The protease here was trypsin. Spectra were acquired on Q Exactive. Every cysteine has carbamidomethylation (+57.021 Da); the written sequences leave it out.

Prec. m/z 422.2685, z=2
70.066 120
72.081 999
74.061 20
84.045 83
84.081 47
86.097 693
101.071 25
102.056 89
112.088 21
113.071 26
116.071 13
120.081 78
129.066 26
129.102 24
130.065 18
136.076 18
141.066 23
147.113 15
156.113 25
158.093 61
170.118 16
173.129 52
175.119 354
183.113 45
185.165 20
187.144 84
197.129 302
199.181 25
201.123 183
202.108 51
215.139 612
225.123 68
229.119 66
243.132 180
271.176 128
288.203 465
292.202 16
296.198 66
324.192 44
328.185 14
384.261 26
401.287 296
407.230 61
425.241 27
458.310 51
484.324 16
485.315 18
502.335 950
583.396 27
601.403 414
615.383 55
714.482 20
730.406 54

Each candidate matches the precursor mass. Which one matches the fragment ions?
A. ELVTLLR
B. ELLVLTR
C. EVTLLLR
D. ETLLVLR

Option: A; peptide: ELVTLLR.

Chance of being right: 0.99
Matched peaks:
y1 175.119
y2 288.203
y3 401.287
y4 502.335
y5 601.403
y6 714.482
b2 243.132
y1-NH3 158.093
y2-NH3 271.176
y3-NH3 384.261
y4-H2O 484.324
y5-H2O 583.396
y5-H2O++ 292.202
b2-H2O 225.123
b3-H2O 324.192
b4-H2O 425.241
a1 102.056
a2 215.139
internal VT-CO 173.129
internal VT-H2O 183.113
internal VT 201.123
immonium V 72.081
immonium T 74.061
immonium E-H2O 84.045
immonium L/I 86.097
immonium R-NH3 112.088